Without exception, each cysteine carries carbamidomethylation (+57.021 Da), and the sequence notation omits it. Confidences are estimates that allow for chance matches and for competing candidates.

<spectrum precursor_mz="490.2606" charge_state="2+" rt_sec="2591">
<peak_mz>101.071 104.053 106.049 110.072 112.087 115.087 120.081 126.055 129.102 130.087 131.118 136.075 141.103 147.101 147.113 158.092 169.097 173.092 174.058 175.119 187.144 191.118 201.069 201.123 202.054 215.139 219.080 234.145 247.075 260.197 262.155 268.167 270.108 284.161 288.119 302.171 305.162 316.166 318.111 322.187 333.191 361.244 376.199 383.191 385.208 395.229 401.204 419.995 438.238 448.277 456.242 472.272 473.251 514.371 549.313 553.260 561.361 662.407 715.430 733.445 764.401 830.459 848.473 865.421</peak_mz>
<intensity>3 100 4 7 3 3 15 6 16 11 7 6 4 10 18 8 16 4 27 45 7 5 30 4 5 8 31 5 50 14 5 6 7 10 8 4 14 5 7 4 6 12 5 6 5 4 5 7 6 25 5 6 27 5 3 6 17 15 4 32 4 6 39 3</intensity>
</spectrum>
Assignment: MDATLSTLK
Certainty: 99%
Modifications: none
Matched intensity: 57%
Cleavages seen: 8 of 8
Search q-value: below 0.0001
Source protein: Dynein axonemal light chain 1 (LC1, Q9XHH2)
Protein positions: 40-48
Species: Chlamydomonas reinhardtii
Observed mass: 978.507 Da
Order not fixed by the main ion series: none
Assigned peaks: 104.053 Imm-M, 129.102 y1-H2O, 130.087 y1-NH3, 147.113 y1, 173.092 int(AT), 187.144 int(TL-CO), 201.123 int(LS), 215.139 int(TL), 219.080 a2, 247.075 b2, 260.197 y2, 270.108 int(DAT-H2O), 284.161 int(TLS-H2O), 288.119 int(DAT), 302.171 int(TLS), 318.111 b3, 361.244 y3, 401.204 int(DATL), 448.277 y4, 561.361 y5, 662.407 y6, 715.430 y7-H2O, 733.445 y7, 830.459 y8-H2O, 848.473 y8

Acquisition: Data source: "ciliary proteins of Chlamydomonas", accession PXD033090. The specimen is from Chlamydomonas reinhardtii. The protease used was trypsin. Run on Q Exactive HF, fragmented with HCD.